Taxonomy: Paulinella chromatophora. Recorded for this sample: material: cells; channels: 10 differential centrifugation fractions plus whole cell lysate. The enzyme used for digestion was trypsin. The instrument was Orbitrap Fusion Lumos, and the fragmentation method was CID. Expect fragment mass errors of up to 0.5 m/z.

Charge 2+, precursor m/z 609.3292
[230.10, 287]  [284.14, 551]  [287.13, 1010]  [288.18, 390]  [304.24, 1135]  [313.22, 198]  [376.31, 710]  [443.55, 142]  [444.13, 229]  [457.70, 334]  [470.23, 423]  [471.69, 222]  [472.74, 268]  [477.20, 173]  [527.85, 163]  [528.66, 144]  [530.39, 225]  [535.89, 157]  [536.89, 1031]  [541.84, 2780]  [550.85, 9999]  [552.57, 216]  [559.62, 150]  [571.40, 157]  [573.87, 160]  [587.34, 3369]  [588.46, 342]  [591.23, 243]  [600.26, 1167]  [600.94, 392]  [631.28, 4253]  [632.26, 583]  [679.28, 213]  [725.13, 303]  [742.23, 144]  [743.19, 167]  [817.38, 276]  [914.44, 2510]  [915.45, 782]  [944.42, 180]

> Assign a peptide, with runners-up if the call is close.
TGDK(tmt)PWWV (98%)

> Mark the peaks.
304.24 y2
587.34 y4
472.74 y5++
530.39 y6++
631.28 b4
914.44 b6
550.85 b7++
287.13 y2-NH3
541.84 b7-H2O++
600.26 precursor-H2O++
588.46 y4 isotope
632.26 b4 isotope
915.45 b6 isotope